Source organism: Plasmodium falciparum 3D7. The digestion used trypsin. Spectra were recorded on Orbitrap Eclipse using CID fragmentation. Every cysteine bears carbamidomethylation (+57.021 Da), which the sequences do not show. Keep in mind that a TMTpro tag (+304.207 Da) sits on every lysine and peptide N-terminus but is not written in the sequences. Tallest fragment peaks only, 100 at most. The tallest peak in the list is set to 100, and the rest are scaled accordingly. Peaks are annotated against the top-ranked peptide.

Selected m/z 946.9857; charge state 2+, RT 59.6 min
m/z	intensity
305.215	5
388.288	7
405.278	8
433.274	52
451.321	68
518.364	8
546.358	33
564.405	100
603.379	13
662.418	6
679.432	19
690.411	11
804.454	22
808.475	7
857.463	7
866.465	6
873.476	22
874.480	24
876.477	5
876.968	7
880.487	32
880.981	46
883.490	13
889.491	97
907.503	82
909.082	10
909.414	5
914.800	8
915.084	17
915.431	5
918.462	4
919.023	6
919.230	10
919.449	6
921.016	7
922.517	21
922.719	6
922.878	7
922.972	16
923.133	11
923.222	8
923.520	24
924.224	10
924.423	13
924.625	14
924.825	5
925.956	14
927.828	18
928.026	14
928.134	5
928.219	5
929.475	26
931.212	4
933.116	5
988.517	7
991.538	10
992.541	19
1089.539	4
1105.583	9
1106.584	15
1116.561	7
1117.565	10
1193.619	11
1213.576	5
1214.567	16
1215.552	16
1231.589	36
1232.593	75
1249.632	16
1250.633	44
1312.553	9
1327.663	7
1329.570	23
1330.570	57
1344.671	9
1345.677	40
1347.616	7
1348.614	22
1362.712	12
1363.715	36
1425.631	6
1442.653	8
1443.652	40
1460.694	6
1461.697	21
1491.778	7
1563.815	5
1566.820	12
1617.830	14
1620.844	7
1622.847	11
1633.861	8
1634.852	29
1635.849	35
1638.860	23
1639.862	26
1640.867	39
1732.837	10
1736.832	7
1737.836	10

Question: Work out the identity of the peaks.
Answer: 451.321 is y1 +K, 564.405 is y2 +I, 679.432 is y3 +D, 808.475 is y4 +E, 922.517 is y5 +N, 1347.616 is y9, 1460.694 is y10 +I, 433.274 is b1 +Q, 546.358 is b2 +I, 603.379 is b3 +G, 690.411 is b4 +S, 804.454 is b5 +N, 1329.570 is b9, 1442.653 is b10 +I, 991.538 is y6-H3PO4, 1105.583 is y7-H3PO4, 1249.632 is y9-H3PO4, 1362.712 is y10-H3PO4, 873.476 is b6-H3PO4, 1116.561 is b8-H3PO4, 1231.589 is b9-H3PO4, 1344.671 is b10-H3PO4, 1425.631 is b10-NH3, 405.278 is a1, 518.364 is a2, 662.418 is a4, 305.215 is whole tag, 874.480 is b6-H3PO4 13C

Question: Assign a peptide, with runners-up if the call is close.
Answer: QIGSNS[Phospho]NEDIK
Confidence: very strong, 99%
Alternatives: none in contention

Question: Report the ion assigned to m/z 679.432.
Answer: m/z 679.432 is labelled y3, which refers to the last 3 residues (DIK), charge 1+.

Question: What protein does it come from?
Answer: Uncharacterized protein (PF3D7_0903600.1, A0A143ZVB6), residues 440 to 450.

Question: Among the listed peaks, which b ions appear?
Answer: b1, b2, b3, b4, b5, b9 and b10.

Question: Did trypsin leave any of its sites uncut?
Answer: Missed sites: 0.